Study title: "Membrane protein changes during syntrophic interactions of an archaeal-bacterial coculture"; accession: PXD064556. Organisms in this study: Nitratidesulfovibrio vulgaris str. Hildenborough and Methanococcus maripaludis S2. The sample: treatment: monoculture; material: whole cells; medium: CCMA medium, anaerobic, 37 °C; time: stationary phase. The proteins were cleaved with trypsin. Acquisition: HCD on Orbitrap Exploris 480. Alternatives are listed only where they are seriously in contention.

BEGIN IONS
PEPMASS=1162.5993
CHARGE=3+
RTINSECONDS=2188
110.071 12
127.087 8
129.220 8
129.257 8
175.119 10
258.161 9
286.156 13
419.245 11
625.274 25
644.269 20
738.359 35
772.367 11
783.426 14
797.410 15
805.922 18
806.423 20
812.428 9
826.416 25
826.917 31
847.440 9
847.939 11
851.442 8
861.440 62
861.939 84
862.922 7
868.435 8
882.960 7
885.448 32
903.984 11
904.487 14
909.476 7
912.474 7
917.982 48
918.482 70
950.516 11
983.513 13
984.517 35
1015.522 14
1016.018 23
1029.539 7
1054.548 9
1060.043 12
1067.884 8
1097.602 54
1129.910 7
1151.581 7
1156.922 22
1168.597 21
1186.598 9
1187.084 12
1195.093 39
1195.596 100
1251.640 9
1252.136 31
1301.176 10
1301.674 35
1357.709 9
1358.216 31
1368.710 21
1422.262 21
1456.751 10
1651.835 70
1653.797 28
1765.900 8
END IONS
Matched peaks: 175.12 (y1) | 419.25 (y3) | 783.43 (y6) | 912.47 (y7) | 983.51 (y8) | 1054.55 (y9) | 1168.60 (y10) | 1368.71 (y12) | 1651.84 (y15) | 826.42 (y15^2) | 882.96 (y16^2) | 1015.52 (y18^2) | 1195.09 (y21^2) | 1251.64 (y22^2) | 1301.18 (y23^2) | 1357.71 (y24^2) | 286.16 (b2) | 644.27 (b5) | 772.37 (b6) | 885.45 (b7) | 984.52 (b8) | 1097.60 (b9) | 1456.75 (b12) | 797.41 (b13^2) | 861.44 (b14^2) | 917.98 (b15^2) | 1252.14 (b22^2) | 258.16 (a2) | 1156.92 (precursor-NH3^3) | 625.27 (int(PFDHQ)) | 738.36 (int(PFDHQI)) | 110.07 (imm. H) | 826.92 (y15^2 M+1) | 861.94 (b14^2 M+1) | 918.48 (b15^2 M+1) | 1016.02 (y18^2 M+1) | 1195.60 (y21^2 M+1)
Top candidate: VWDNEKIVIPFDHQIPADSINAAENHILMR [0.99]
Chemical formula: C156H241N43O46S; Share of listed intensity explained: 75%; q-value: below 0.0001; Protein match: 3-isopropylmalate dehydratase large subunit (leuC, Q6LY44); Protein positions: 54-83; Protein's organism: Methanococcus maripaludis; Residues the ladder does not order: V1-W2, D3-E5, P10-D12, P16-D18, S19-I20, N25-I27, L28-M29